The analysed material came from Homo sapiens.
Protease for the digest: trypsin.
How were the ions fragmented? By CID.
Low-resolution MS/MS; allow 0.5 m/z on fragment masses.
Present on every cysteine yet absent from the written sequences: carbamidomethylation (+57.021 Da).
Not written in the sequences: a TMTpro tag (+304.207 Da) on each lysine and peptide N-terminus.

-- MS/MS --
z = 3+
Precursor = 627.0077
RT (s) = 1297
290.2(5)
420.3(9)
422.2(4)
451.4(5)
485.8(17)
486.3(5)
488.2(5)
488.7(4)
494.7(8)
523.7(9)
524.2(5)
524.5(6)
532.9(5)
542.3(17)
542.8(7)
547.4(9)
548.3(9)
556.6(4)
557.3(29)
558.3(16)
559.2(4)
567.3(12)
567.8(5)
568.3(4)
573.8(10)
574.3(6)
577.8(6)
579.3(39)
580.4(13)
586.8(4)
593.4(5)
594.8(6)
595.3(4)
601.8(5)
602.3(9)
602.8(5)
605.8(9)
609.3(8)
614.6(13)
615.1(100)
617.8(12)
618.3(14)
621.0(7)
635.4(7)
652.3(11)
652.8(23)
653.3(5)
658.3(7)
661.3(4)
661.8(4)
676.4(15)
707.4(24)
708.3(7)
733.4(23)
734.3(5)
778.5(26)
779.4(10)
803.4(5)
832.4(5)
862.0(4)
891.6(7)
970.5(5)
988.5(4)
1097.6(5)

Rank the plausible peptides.
DQQGPGTLAQPAHVR
How sure: very high, 99%

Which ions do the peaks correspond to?
290.2 y5++
420.3 b1
485.8 b7-H2O++
494.7 b7++
542.3 b8-H2O++
573.8 y11++
579.3 y5
580.4 y5 13C
586.8 b9++
602.3 y12++
676.4 b3
707.4 y6
708.3 y6 13C
733.4 b4
734.3 b4 13C
778.5 y7
779.4 y7 13C
803.4 b13++
891.6 y8
988.5 b7

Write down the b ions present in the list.
b1, b3, b4, b7, b9 and b13.

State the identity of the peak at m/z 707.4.
mz=707.4; ion=y6; description=the last 6 residues (QPAHVR), charge 1+

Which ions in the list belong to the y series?
y5, y6, y7, y8, y11 and y12.